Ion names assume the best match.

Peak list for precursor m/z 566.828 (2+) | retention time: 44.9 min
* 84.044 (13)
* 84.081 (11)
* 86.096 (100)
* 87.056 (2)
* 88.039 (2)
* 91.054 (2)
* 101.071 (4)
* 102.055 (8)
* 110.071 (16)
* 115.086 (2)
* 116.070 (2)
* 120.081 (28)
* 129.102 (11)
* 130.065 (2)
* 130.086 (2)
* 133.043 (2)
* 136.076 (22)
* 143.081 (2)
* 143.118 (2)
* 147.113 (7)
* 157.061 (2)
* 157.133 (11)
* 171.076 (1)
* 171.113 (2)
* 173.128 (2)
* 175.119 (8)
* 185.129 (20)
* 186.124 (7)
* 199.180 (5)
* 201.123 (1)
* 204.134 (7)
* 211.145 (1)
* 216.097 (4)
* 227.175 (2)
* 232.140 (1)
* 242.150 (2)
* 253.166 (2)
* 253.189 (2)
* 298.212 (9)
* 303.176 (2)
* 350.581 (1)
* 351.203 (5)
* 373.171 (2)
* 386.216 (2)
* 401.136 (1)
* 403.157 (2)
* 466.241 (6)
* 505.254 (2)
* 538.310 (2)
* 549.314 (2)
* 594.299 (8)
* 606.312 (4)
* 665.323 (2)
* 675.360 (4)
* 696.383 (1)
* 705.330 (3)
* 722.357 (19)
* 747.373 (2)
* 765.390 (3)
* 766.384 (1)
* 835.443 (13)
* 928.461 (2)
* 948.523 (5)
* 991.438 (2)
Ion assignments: 175.119: y_1 +R, 303.176: y_3 +GA, 466.241: y_4 +Y, 594.299: y_5 +Q, 722.357: y_6 +Q, 835.443: y_7 +L, 948.523: y_8 +L, 185.129: b_2 +LA, 298.212: b_3 +L, 705.330: y_6-NH3, 157.133: a_2, 199.180: internal-LL-CO, 227.175: internal-LL, 242.150: internal-LQ, 84.044: immonium Q-NH3, 86.096: immonium L/I, 101.071: immonium Q, 136.076: immonium Y
Plausible peptides:
* LALLQQYGAR (prob. 0.99)
Chemical formula: C51H85N15O14; Calculated mass: 1131.6400 Da; Cleavages seen: 7 of 9; Protein match: Tyrosine--tRNA ligase (tyrS, P56417); Residues: 63-72; Species: Helicobacter pylori; Neutral mass: 1131.641 Da; Residues the ladder does not order: L1-A2, G8-A9

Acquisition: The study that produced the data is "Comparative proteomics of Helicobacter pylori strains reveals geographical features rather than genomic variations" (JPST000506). Conditions of this sample: organism: Helicobacter pylori. The digestion used trypsin.